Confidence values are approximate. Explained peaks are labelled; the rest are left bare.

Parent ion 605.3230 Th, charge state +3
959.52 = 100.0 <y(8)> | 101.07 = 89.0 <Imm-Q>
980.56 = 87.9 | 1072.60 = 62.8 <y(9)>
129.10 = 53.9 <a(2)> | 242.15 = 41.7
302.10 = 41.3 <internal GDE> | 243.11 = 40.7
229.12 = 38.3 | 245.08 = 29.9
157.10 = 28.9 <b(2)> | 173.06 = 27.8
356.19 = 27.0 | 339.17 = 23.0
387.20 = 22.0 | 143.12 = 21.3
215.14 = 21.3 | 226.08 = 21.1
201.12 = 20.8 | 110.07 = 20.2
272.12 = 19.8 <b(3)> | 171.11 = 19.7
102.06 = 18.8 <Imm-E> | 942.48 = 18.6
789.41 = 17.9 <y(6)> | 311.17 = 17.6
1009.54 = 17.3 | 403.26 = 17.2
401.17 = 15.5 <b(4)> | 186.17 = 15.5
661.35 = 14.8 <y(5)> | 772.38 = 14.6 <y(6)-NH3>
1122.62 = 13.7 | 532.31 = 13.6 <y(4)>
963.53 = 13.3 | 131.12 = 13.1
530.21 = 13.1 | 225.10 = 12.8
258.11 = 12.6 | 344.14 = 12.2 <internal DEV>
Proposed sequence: VGDEVEIIGLQEE[+14.0157]NKK
Estimated confidence: uncertain
Next best: VGDEVEIIGLQEENK[+14.0157]K [outside chance]
Positional isomers that this scan does not fully resolve.
From protein: Elongation factor Tu (tuf, P33166) | Position in protein: 240-255 | Measured neutral mass: 1812.947 Da

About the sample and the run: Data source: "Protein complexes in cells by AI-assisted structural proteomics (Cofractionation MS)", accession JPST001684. This one is from Bacillus subtilis subsp. subtilis str. 168. Recorded for this sample: strain: 168. Peptides were produced with trypsin as the protease. Acquired on Q Exactive.